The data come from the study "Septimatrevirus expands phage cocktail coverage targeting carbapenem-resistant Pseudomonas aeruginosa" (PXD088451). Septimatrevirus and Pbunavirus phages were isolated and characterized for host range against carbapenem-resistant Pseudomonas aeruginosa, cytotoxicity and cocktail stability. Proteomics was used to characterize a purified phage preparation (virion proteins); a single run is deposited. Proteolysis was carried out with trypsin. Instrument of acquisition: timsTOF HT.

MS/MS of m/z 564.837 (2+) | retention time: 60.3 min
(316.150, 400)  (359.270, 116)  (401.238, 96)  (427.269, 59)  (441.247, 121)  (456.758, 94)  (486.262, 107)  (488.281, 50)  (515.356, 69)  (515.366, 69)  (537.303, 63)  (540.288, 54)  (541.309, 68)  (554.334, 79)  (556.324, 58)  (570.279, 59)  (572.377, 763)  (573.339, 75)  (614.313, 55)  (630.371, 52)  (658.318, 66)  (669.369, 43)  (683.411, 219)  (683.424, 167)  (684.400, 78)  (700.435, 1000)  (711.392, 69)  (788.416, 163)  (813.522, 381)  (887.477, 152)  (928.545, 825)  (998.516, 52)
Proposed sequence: SLDIQGGVVIK, 0.99
PTMs: none
Molecular formula: C50H89N13O16
Matched intensity: 68%
Measured neutral mass: 1127.659 Da
Residues whose order the peaks leave open: S1-L2, G7-V8, V9-K11
Ions assigned: 316.150 b3, 359.270 y3, 515.356 y5, 556.324 precursor-NH3^2, 572.377 y6, 614.313 b6, 683.411 y7-NH3, 700.435 y7, 813.522 y8, 928.545 y9